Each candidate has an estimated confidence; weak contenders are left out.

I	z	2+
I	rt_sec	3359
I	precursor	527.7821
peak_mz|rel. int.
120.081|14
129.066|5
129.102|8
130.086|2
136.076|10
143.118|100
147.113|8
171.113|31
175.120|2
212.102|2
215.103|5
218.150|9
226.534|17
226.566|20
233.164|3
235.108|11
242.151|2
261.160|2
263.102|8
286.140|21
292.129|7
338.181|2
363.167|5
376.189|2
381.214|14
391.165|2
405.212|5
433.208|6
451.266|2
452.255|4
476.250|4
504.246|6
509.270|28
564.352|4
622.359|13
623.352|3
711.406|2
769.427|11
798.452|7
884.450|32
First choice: AVDFIGAYAK [99%]
PTMs: none
Molecular formula: C50H75N11O14
Calculated monoisotopic mass: 1053.5495 Da
Share of listed intensity explained: 83%
Bond coverage: 8 of 9
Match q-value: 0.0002
From protein: D-xylose 1-dehydrogenase (NADP(+), D-xylono-1,5-lactone-forming) (FOMPIDRAFT_160703, S8E6W1)
Order taken from the database: A1-V2
Ion assignments:
147.113: y1
218.150: y2
381.214: y3
452.255: y4
509.270: y5
622.359: y6
769.427: y7
884.450: y8
171.113: b2
286.140: b3
433.208: b4
129.102: y1-H2O
130.086: y1-NH3
143.118: a2
405.212: a4
129.066: int(GA)
215.103: int(VD)
233.164: int(FI-CO)
235.108: int(AY)
242.151: int(IGA)
261.160: int(FI)
263.102: int(DF)
292.129: int(GAY)
363.167: int(GAYA)
376.189: int(DFI)
120.081: imm. F
136.076: imm. Y

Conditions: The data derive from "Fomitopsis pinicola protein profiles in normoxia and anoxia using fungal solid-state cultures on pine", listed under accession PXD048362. The sample was obtained from Fomitopsis pinicola. The proteins underwent trypsin digestion. Note that the instrument was Orbitrap Exploris 480.